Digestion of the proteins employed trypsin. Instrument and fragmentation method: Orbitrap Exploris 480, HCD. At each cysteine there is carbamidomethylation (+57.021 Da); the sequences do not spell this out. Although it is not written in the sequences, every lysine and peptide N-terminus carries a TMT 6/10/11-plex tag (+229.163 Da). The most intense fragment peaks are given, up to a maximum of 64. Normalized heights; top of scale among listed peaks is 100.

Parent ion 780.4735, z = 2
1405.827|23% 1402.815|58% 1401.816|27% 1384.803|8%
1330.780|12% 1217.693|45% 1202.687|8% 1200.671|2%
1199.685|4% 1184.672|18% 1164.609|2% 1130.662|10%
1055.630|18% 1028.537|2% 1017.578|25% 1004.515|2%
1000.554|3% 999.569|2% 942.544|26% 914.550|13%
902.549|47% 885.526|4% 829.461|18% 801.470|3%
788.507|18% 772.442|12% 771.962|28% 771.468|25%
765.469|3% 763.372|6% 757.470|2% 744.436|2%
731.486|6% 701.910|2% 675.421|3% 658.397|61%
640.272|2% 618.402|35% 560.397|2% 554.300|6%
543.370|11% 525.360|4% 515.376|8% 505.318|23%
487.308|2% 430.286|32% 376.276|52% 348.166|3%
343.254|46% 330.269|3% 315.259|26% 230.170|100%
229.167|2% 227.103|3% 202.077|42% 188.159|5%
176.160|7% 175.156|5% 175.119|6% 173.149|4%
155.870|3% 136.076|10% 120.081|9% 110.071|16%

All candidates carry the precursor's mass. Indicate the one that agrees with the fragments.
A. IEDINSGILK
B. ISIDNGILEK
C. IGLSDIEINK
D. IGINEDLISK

ISIDNGILEK (B).

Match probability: 99%
Peak assignments: 230.170 intact tag | 315.259 a1 | 343.254 b1 | 376.276 y1 | 430.286 b2 | 487.308 y2-H2O | 505.318 y2 | 515.376 a3 | 525.360 b3-H2O | 543.370 b3 | 618.402 y3 | 658.397 b4 | 731.486 y4 | 771.468 p-H2O^2 | 771.962 p-NH3^2 | 772.442 b5 | 788.507 y5 | 801.470 a6 | 829.461 b6 | 885.526 y6-NH3 | 902.549 y6 | 914.550 a7 | 942.544 b7 | 999.569 y7-H2O | 1000.554 y7-NH3 | 1017.578 y7 | 1055.630 b8 | 1130.662 y8 | 1184.672 b9 | 1199.685 y9-H2O | 1200.671 y9-NH3 | 1217.693 y9